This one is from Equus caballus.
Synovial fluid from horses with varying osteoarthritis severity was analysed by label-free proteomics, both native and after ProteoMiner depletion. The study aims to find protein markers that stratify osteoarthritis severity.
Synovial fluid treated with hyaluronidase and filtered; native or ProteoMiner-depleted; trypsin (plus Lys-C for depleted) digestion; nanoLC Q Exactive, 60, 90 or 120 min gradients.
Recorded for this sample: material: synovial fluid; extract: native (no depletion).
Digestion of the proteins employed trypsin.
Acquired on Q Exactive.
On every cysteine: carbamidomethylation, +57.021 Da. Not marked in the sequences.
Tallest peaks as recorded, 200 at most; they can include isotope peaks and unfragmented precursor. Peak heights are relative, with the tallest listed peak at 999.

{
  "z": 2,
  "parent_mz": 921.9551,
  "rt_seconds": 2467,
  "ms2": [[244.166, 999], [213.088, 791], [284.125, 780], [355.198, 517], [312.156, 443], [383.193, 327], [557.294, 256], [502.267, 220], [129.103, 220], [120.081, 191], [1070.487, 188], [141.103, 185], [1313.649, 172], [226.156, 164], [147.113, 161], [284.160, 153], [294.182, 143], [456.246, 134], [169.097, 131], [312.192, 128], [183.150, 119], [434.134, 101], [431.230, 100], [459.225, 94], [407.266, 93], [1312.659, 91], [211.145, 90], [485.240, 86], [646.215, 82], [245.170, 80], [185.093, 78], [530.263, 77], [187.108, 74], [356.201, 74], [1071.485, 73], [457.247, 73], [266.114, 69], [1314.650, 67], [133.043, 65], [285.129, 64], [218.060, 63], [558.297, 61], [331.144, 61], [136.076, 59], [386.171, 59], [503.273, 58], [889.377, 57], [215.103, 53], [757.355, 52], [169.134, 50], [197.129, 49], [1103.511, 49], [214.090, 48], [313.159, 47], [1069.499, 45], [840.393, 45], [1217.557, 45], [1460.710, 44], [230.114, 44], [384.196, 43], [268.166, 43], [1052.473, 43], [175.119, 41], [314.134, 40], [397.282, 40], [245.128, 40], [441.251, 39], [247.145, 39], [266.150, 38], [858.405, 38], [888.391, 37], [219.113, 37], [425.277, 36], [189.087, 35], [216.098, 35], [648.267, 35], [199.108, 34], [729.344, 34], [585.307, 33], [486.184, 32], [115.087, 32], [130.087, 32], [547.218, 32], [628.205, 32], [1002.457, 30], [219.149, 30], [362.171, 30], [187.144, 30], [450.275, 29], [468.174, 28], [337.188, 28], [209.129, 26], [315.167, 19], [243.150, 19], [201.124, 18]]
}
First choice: APDVFPLTICGN(+0.98)TPDPK
Probability: 98%
Other candidates: none
Formula: C82H127N19O27S; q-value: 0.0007; Protein match: Immunoglobulin heavy constant mu (IGHM, H9GZQ9); Residues: 135-151; Observed mass: 1841.896 Da; Order not fixed by the main ion series: A1-P2, P6-L7, G11-N12, P14-D15
What each peak is: {"120.081": "Imm-F", "129.103": "y1-H2O", "130.087": "y1-NH3", "133.043": "Imm-C(cam)", "141.103": "a2", "147.113": "y1", "169.097": "b2", "226.156": "y2-H2O", "244.166": "y2", "245.170": "y2+i", "266.114": "b3-H2O", "284.125": "b3", "285.129": "b3+i", "294.182": "int. PLT-H2O", "312.156": "int. PDV", "312.192": "int. PLT", "313.159": "int. PDV+i", "314.134": "int. N(+0.98)TP", "331.144": "int. ICG", "355.198": "a4", "356.201": "a4+i", "362.171": "int. DVF", "383.193": "b4", "384.196": "b4+i", "425.277": "int. PLTI", "434.134": "int. CGN(+0.98)T", "456.246": "y4", "457.247": "y4+i", "459.225": "int. PDVF", "502.267": "a5", "503.273": "a5+i", "530.263": "b5", "557.294": "y5", "558.297": "y5+i", "585.307": "int. PLTIC", "729.344": "y7", "889.377": "y8", "1002.457": "y9", "1103.511": "y10", "1313.649": "y12", "1314.650": "y12+i", "1460.710": "y13"}